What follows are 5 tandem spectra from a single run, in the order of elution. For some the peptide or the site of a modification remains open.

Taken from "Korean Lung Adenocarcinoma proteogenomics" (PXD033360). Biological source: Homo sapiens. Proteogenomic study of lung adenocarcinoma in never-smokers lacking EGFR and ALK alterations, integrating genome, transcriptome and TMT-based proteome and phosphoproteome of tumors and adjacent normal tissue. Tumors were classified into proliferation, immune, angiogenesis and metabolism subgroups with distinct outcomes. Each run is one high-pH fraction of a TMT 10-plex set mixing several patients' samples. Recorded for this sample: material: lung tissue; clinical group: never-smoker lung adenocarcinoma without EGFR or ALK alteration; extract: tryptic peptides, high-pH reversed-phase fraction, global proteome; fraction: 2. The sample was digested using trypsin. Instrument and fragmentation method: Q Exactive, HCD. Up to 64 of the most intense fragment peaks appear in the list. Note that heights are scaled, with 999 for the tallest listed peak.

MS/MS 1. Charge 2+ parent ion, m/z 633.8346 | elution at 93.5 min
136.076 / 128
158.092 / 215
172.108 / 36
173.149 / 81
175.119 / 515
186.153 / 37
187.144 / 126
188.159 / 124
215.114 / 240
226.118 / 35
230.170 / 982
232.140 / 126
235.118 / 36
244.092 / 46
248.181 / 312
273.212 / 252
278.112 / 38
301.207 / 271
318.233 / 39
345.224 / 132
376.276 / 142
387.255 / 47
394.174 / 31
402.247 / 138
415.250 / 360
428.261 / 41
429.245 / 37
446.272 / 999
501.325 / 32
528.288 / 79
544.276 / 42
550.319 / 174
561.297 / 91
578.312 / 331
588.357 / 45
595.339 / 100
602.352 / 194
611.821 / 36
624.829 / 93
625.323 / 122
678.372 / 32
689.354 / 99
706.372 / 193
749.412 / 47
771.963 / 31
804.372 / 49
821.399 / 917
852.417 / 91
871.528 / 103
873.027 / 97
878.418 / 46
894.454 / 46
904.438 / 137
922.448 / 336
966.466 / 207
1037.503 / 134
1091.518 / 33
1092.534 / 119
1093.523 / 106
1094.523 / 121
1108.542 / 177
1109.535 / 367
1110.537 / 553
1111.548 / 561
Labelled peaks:
  175.119 y1+
  232.140 y2+
  345.224 y3+
  446.272 y4+
  561.297 y5+
  689.354 y6+
  852.417 y7+
  966.466 y8+
  301.207 b1+
  415.250 b2+
  578.312 b3+
  706.372 b4+
  821.399 b5+
  922.448 b6+
  158.092 y1-NH3+
  215.114 y2-NH3+
  428.261 y4-H2O+
  429.245 y4-NH3+
  544.276 y5-NH3+
  804.372 b5-NH3+
  904.438 b6-H2O+
  273.212 a1+
  387.255 a2+
  550.319 a3+
  678.372 a4+
  894.454 a6+
  624.829 p-H2O++
  625.323 p-NH3++
  244.092 QD internal
  278.112 NY internal
  136.076 imm(Y)
  230.170 whole tag
Proposed peptide: (tmt)-ANYQDTIGR
P(correct): 99%
Elemental formula: C51[13C]4H88N15[15N]O18 | Order not shown by the fragments: none

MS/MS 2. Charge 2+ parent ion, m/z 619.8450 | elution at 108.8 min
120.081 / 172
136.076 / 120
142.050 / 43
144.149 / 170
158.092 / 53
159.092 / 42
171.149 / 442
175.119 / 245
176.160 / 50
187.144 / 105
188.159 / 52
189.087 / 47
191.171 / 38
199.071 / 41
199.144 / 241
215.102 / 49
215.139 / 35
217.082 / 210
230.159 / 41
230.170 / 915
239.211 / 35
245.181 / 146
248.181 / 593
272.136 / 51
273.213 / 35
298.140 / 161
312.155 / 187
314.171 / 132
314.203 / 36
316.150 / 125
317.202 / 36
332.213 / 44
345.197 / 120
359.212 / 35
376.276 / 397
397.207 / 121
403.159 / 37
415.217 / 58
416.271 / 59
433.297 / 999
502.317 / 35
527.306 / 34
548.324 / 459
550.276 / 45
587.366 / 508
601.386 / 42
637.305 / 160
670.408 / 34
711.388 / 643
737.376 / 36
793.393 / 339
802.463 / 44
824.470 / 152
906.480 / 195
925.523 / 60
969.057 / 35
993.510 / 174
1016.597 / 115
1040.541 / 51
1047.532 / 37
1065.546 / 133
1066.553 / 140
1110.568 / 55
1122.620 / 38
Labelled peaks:
  376.276 y1+
  433.297 y2+
  548.324 y3+
  711.388 y4+
  824.470 y5+
  925.523 y6+
  1040.541 y7+
  199.144 b2+
  314.171 b3+
  415.217 b4+
  416.271 y2-NH3+
  397.207 b4-H2O+
  171.149 a2+
  298.140 VDT-H2O internal
  316.150 VDT internal
  136.076 imm(Y)
  230.170 whole tag
Proposed peptide: VVDTLYDGK(tmt)
P(correct): 99%
Elemental formula: C53[13C]4H92N11[15N]O18 | Order not shown by the fragments: none

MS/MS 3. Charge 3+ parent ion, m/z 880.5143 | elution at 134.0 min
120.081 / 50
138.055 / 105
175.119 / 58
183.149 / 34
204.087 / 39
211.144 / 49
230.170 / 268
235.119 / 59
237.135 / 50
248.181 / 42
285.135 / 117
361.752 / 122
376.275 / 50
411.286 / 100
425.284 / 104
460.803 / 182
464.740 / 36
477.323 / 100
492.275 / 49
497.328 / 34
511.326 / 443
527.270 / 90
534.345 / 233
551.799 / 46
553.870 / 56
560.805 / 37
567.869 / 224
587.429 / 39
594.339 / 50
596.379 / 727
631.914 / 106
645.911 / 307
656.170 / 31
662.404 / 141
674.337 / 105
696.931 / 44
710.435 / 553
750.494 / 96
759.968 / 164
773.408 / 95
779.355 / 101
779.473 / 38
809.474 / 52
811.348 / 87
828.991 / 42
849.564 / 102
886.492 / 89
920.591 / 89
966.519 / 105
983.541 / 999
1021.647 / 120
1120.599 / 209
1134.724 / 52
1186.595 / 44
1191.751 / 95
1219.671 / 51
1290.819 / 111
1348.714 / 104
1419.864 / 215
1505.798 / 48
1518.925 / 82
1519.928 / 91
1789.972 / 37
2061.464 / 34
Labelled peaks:
  175.119 y1+
  527.270 y4+
  674.337 y5+
  773.408 y6+
  886.492 y7+
  983.541 y8+
  492.275 y8++
  1120.599 y9+
  560.805 y9++
  1219.671 y10+
  1348.714 y11+
  1789.972 y16+
  587.429 b1+
  750.494 b2+
  849.564 b3+
  425.284 b3++
  920.591 b4+
  460.803 b4++
  1021.647 b5+
  511.326 b5++
  1134.724 b6+
  567.869 b6++
  1191.751 b7+
  596.379 b7++
  1290.819 b8+
  645.911 b8++
  1419.864 b9+
  710.435 b9++
  1518.925 b10+
  759.968 b10++
  966.519 y8-NH3+
  551.799 y9-H2O++
  183.149 PL-CO internal
  211.144 PL internal
  235.119 HP internal
  237.135 VH internal
  285.135 FH internal
  594.339 PLVFH internal
  120.081 imm(F)
  230.170 whole tag
  1519.928 b10+ 13C
Proposed peptide: (tmt)-K(tmt)YVATLGVEVHPLVFHTNR via the M+1 peak
P(correct): 99%
Elemental formula: C117[13C]8H198N30[15N]2O30 | Order not shown by the fragments: H16-N18

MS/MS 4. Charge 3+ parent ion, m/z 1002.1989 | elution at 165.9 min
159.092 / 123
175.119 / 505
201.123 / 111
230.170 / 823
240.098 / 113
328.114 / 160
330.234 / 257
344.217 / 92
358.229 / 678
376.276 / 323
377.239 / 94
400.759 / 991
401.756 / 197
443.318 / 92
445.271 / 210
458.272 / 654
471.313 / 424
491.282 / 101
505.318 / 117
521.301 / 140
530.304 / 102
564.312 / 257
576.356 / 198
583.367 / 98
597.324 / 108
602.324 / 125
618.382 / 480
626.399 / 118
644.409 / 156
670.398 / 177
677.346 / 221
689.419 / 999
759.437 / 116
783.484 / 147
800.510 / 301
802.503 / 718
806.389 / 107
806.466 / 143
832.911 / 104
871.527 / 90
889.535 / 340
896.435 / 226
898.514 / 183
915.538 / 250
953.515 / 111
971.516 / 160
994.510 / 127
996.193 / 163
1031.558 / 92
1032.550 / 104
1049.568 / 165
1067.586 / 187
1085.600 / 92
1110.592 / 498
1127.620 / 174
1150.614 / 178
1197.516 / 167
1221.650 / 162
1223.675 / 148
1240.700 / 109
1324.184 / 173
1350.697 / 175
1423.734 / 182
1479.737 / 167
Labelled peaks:
  175.119 y1+
  344.217 y6++
  800.510 y7+
  400.759 y7++
  915.538 y8+
  458.272 y8++
  1127.620 y10+
  564.312 y10++
  1240.700 y11+
  358.229 b1+
  471.313 b2+
  618.382 b3+
  689.419 b4+
  802.503 b5+
  889.535 b6+
  1049.568 b7+
  1150.614 b8+
  1221.650 b9+
  1350.697 b10+
  1479.737 b11+
  583.367 y5-NH3+
  783.484 y7-NH3+
  898.514 y8-NH3+
  1110.592 y10-NH3+
  1223.675 y11-NH3+
  871.527 b6-H2O+
  1031.558 b7-H2O+
  330.234 a1+
  443.318 a2+
  996.193 p-NH3+++
  201.123 LS internal
  328.114 PDD internal
  230.170 whole tag
Proposed peptide: (tmt)-QLFALSC(cam)TAEEQGVLPDDLSGVIRR via the M+1 peak
P(correct): 99%
Elemental formula: C127[13C]4H216N35[15N]O42S | Order not shown by the fragments: Q12-V14, P16-D17, S20-R24

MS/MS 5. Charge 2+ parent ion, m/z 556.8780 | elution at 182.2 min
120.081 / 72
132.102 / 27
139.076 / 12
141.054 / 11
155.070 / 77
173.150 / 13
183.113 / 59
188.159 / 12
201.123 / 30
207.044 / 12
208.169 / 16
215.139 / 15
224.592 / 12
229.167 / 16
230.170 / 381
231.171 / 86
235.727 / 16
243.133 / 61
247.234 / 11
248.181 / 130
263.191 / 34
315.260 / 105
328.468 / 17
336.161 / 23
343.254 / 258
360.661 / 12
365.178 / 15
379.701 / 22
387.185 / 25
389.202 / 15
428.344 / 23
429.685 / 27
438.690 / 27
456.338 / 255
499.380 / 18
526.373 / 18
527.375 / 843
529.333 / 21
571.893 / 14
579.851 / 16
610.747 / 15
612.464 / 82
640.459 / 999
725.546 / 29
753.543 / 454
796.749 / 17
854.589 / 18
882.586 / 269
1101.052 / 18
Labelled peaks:
  132.102 y1+
  231.171 y2+
  343.254 b1+
  456.338 b2+
  527.375 b3+
  640.459 b4+
  753.543 b5+
  882.586 b6+
  315.260 a1+
  428.344 a2+
  499.380 a3+
  612.464 a4+
  725.546 a5+
  854.589 a6+
  215.139 LE-CO internal
  243.133 LE internal
  230.170 whole tag
Proposed peptide: (tmt)-LIALLEVL
P(correct): 50%
Other contenders: (tmt)-LLALLEVL - 50%
I/L variants: identical fragment masses.